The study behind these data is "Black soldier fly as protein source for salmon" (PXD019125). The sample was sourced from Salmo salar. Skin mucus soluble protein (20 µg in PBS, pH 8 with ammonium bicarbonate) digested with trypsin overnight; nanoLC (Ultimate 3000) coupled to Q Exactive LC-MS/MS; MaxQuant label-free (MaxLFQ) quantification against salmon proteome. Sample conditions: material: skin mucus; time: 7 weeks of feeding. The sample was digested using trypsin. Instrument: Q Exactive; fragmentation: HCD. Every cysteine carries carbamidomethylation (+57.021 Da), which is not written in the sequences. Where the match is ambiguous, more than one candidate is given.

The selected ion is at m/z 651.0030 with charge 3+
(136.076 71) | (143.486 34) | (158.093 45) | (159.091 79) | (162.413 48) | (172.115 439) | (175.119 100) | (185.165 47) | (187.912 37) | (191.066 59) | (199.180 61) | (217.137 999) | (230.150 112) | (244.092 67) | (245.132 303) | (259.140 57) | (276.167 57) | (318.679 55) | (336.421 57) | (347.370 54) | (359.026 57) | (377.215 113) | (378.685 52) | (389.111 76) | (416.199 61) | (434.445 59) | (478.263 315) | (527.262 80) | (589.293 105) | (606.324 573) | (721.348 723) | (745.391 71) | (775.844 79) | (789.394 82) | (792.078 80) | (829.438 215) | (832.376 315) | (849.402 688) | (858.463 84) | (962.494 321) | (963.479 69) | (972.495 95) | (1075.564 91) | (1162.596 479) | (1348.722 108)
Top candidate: MLETKWSLLQDQTTTR
Match confidence: high
Could also be: none found
Mods: none
Molecular formula: C84H139N23O28S
Precursor mass error: -0.5 ppm
Share of listed intensity explained: 74%
Bond coverage: 11 of 15
Observed mass: 1949.987 Da
Order not fixed by the main ion series: M1-L2, E3-W6
Peaks accounted for:
a2 217.137
y6 721.348
y7 849.402
y5 606.324
y10 1162.596
y8 962.494
y4 478.263
y7-NH3 832.376
b2 245.132
y3 377.215
int(TK) 230.150
y5-NH3 589.293
y1 175.119
b8-NH3 972.495
y9 1075.564
b6 789.394
imm W 159.091
int(QD) 244.092
y7-H2O 2+ 416.199
y2 276.167
y2-NH3 259.140
y1-NH3 158.093